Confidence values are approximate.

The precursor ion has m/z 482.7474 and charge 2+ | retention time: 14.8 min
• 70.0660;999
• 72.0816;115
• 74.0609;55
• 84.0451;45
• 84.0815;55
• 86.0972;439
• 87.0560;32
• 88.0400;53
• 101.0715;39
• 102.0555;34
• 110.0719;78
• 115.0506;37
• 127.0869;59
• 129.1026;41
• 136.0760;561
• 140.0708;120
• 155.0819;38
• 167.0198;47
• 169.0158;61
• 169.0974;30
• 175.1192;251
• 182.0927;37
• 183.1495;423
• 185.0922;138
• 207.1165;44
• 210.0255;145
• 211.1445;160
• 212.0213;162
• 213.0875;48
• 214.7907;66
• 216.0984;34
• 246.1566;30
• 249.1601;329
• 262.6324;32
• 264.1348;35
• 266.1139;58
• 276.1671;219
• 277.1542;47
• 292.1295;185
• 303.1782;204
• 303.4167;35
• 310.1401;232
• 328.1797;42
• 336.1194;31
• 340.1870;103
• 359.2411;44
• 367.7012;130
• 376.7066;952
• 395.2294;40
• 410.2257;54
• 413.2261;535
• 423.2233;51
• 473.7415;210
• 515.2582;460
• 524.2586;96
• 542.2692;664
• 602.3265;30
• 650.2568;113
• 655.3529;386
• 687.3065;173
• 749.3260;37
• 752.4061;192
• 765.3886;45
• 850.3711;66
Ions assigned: 70.0660 (immonium P); 74.0609 (immonium T); 84.0451 (a1); 86.0972 (immonium L/I); 101.0715 (immonium Q); 102.0555 (immonium E); 110.0719 (immonium H); 175.1192 (y1); 183.1495 (int. PL-CO); 185.0922 (a2); 211.1445 (int. PL); 213.0875 (b2); 262.6324 (y4-H2O^2); 276.1671 (y2); 292.1295 (b3-H2O); 310.1401 (b3); 328.1797 (y5^2); 340.1870 (int. PLE); 367.7012 (y6-H2O^2); 376.7066 (y6^2); 395.2294 (a4); 413.2261 (y3); 423.2233 (b4); 473.7415 (prec-H2O^2); 524.2586 (y4-H2O); 542.2692 (y4); 655.3529 (y5); 752.4061 (y6)
Peptide call: [Gln->pyro-Glu]-QTPLEHTR - confident
Mass error: +3.0 ppm
Intensity explained: 66%
Protein match: Elongation factor G (fusA, A0A0S4KTS3)
Position in protein: 4-11
Taxon: Candidatus Nitrospira
Precursor neutral mass: 963.480 Da
Residues the ladder does not order: Q1-T2

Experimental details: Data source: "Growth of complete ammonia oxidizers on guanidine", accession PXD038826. Species sampled: Candidatus Nitrospira inopinata. The digestion used trypsin. The instrument was Q Exactive HF, and the fragmentation method was HCD.